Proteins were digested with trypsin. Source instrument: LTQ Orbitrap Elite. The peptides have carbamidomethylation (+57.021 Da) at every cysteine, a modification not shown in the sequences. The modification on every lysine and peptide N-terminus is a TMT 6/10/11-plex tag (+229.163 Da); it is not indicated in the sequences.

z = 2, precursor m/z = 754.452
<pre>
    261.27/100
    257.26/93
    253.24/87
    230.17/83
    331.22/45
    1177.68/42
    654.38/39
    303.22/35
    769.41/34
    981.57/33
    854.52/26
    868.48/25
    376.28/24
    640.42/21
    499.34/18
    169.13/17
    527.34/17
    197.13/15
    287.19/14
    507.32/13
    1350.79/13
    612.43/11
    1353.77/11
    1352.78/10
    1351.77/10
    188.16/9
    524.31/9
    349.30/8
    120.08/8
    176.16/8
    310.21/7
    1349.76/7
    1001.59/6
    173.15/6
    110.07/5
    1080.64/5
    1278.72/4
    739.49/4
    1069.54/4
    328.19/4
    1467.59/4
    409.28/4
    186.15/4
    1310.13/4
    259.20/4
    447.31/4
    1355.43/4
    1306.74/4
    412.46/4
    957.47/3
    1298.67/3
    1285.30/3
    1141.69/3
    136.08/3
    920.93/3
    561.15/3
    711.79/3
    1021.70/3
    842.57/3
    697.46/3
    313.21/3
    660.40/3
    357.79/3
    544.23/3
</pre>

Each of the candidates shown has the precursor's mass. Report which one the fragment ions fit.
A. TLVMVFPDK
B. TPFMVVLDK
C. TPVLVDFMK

C fits best.

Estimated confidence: very strong
Peak identities: 376.28 -> y1 | 507.32 -> y2 | 654.38 -> y3 | 769.41 -> y4 | 868.48 -> y5 | 981.57 -> y6 | 1080.64 -> y7 | 1177.68 -> y8 | 331.22 -> b1 | 527.34 -> b3 | 640.42 -> b4 | 739.49 -> b5 | 854.52 -> b6 | 1001.59 -> b7 | 303.22 -> a1 | 499.34 -> a3 | 612.43 -> a4 | 310.21 -> internal PVL | 328.19 -> internal LVD | 409.28 -> internal PVLV | 524.31 -> internal PVLVD | 120.08 -> imm F | 230.17 -> cleaved tag